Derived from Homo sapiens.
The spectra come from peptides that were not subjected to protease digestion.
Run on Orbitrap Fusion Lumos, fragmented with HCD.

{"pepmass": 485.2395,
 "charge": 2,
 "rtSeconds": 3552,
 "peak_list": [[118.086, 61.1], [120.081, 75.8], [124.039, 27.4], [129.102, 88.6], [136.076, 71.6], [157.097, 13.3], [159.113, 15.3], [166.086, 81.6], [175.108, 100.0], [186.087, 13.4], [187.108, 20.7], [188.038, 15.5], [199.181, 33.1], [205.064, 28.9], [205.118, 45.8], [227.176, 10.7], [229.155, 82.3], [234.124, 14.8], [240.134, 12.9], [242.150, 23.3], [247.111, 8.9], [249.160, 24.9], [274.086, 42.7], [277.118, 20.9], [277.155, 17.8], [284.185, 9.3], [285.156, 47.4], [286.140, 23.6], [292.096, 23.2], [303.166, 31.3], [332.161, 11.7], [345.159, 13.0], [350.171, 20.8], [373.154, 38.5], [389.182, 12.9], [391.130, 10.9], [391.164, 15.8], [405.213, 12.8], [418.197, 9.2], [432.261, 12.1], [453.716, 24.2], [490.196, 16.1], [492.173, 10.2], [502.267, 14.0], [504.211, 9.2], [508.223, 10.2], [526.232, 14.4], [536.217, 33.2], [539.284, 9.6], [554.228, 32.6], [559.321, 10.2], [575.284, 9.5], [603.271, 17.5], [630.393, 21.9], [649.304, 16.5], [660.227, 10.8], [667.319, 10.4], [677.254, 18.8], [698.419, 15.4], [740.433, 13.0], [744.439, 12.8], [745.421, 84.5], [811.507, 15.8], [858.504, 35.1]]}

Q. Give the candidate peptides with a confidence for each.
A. GM[+15.9949]SVYIQGV
Confidence: 99%
Lower-ranked matches: nothing close

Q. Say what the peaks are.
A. 118.086: y1, 136.076: Imm-Y, 157.097: y2-18, 175.108: y2, 205.064: b2, 274.086: b3-18, 285.156: y3-18, 286.140: y3-17, 292.096: b3, 303.166: y3, 332.161: internal SVY-18, 350.171: internal SVY, 373.154: b4-18, 391.164: b4, 405.213: internal YIQ, 526.232: a5, 536.217: b5-18, 554.228: b5, 649.304: b6-18, 667.319: b6

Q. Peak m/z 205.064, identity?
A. m/z 205.064 represents b2, namely the first 2 residues (GM), charge 1+.

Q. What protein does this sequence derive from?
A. Galectin-4 (LGALS4, P56470), residues 30 to 38.